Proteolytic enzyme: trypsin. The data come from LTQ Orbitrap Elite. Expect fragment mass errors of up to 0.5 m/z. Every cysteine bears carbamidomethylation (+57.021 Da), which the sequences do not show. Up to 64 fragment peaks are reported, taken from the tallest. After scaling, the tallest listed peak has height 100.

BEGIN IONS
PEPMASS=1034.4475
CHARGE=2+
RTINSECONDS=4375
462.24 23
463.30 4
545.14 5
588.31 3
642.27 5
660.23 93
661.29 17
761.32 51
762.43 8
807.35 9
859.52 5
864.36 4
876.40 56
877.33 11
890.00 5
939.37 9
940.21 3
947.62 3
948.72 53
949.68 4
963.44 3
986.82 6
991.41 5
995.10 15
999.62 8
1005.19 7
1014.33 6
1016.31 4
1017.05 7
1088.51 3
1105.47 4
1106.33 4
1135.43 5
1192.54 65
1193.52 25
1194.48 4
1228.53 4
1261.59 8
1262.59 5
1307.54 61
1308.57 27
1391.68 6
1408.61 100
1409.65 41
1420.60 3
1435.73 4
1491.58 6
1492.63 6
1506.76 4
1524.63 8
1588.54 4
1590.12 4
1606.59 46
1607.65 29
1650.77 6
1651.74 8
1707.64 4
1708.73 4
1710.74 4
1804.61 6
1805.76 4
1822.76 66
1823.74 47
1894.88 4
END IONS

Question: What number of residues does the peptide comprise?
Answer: 19 residues in total.

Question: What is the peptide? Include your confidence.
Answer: {"GDRSEDFGVNDDLADTDAR": "99%"}

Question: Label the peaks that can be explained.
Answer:
462.24,y4+
761.32,y7+ +LAD
876.40,y8+ +D
991.41,y9+ +D
1105.47,y10+ +N
1261.59,y12+ +GV
1408.61,y13+ +F
948.72,y17++
545.14,b5+
660.23,b6+ +D
807.35,b7+ +F
864.36,b8+ +G
963.44,b9+ +V
1192.54,b11+ +ND
1307.54,b12+ +D
1420.60,b13+ +L
1491.58,b14+ +A
1606.59,b15+ +D
1707.64,b16+ +T
1822.76,b17+ +D
1088.51,y10-NH3+
1391.68,y13-NH3+
642.27,b6-H2O+
939.37,y17-H2O++ or b18-NH3++
463.30,y4+ 13C
661.29,b6+ 13C
877.33,y8+ 13C
1106.33,y10+ 13C
1193.52,b11+ 13C
1262.59,y12+ 13C
1308.57,b12+ 13C
1409.65,y13+ 13C
1492.63,b14+ 13C
1607.65,b15+ 13C
1708.73,b16+ 13C
1823.74,b17+ 13C

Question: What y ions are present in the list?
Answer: y4, y7, y8, y9, y10, y12, y13 and y17.